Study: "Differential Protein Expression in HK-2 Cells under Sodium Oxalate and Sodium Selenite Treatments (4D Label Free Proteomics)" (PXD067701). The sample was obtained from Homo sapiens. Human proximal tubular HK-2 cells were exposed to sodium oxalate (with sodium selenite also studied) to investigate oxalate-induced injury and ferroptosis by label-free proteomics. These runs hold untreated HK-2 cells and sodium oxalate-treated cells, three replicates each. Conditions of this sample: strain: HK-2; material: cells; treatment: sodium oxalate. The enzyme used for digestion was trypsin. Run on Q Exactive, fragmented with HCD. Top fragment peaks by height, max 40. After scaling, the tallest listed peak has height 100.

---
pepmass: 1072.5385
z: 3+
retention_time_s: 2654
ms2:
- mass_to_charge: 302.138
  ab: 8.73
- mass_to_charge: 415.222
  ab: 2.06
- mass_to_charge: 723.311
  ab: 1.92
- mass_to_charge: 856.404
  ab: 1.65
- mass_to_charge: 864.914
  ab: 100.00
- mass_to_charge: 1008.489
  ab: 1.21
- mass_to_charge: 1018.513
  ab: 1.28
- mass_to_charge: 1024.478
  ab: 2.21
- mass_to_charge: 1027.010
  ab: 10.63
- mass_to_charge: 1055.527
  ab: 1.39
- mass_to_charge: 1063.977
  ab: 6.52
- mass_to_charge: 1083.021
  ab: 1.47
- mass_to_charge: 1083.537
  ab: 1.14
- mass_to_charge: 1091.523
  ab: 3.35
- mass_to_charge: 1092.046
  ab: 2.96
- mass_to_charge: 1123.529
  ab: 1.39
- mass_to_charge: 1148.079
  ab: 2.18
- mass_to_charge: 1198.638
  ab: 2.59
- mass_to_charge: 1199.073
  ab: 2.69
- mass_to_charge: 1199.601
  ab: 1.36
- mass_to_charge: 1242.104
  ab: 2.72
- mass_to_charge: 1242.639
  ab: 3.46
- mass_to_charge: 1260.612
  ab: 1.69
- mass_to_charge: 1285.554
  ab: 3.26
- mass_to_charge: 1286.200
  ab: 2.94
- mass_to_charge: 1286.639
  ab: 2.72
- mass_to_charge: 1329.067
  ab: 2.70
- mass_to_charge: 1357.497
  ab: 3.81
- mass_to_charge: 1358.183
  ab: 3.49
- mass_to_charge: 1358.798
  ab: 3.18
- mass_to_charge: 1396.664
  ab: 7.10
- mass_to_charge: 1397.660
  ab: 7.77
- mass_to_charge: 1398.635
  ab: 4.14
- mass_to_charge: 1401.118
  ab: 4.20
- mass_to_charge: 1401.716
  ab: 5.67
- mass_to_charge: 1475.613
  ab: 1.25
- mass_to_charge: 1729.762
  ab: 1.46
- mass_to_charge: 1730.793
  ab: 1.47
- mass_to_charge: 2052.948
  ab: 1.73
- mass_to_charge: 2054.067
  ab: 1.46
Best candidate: TAELSGSSSTLEPIISSSAHHVTTVNSTNC[+57.0215]K (0.90)
Calculated mass: 3214.5412 Da; Mass error: +16.3 ppm; From protein: Nuclear pore complex protein Nup153 (NUP153, P49790); Observed mass: 3214.594 Da
Peak annotations: 302.138 -> b3 | 415.222 -> b4 | 723.311 -> y6 | 856.404 -> y16-H2O++ | 1018.513 -> y19-NH3++ | 1024.478 -> y9 | 1027.010 -> y19++ | 1083.021 -> y20-NH3++ | 1091.523 -> y20++ | 1123.529 -> y10 | 1148.079 -> y21++ | 1242.104 -> y23++ | 1260.612 -> b13 | 1397.660 -> y12 | 1729.762 -> y16